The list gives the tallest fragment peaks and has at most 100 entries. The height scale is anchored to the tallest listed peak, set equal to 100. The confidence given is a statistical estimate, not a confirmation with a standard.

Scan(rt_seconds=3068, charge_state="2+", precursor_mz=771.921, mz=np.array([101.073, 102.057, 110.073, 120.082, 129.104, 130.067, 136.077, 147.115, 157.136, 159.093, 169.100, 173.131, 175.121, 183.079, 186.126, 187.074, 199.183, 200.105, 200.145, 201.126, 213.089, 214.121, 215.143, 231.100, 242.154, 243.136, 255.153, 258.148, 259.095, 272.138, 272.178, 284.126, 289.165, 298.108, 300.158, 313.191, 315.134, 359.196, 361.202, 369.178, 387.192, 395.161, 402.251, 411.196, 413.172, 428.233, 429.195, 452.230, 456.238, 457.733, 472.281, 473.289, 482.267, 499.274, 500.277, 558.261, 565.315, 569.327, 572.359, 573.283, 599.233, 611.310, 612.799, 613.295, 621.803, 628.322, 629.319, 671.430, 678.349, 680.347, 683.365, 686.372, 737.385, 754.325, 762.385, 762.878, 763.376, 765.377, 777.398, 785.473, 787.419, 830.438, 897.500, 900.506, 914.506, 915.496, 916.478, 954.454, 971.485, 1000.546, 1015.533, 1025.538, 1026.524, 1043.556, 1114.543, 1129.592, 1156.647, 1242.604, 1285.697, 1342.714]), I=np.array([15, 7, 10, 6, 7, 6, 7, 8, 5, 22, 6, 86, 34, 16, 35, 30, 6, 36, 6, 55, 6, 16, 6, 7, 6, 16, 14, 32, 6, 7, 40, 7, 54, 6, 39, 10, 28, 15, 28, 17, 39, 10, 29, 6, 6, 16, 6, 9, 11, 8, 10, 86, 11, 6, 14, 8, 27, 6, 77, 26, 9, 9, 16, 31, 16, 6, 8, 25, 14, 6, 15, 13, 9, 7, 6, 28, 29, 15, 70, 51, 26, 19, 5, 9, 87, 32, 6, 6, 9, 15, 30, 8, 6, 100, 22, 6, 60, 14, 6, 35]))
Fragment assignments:
- 102.057: imm(E)
- 173.131: a2
- 175.121: y1
- 186.126: int. NV-CO
- 187.074: int. GE
- 201.126: b2
- 214.121: int. NV
- 215.143: int. EL-CO
- 231.100: int. EE-CO
- 243.136: int. EL
- 258.148: b3
- 259.095: int. EE
- 272.138: y2-NH3
- 289.165: y2
- 300.158: int. LGE
- 313.191: int. NVV
- 359.196: a4
- 369.178: b4-H2O
- 387.192: b4
- 402.251: y3
- 472.281: a5
- 473.289: y4
- 482.267: b5-H2O
- 500.277: b5
- 572.359: y5
- 611.310: b6-H2O
- 629.319: b6
- 671.430: y6
- 785.473: y7
- 954.454: b9-NH3
- 971.485: b9
- 1043.556: y9
- 1156.647: y10
- 1285.697: y11
- 1342.714: y12
Top candidate: SLGELEENVVAINR - 99%
Mods: none; Share of listed intensity explained: 51%; Cleavages seen: 12 of 13; Protein's organism: Leuconostoc gelidum; Residues whose order the peaks leave open: S1-L2

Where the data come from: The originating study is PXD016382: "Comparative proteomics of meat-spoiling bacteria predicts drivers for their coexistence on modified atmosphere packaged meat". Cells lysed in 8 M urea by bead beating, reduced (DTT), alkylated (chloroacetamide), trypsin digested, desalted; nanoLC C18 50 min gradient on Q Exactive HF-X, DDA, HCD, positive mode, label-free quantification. The peptides come from proteins digested with trypsin. Recorded with HCD fragmentation (instrument: Q Exactive HF-X).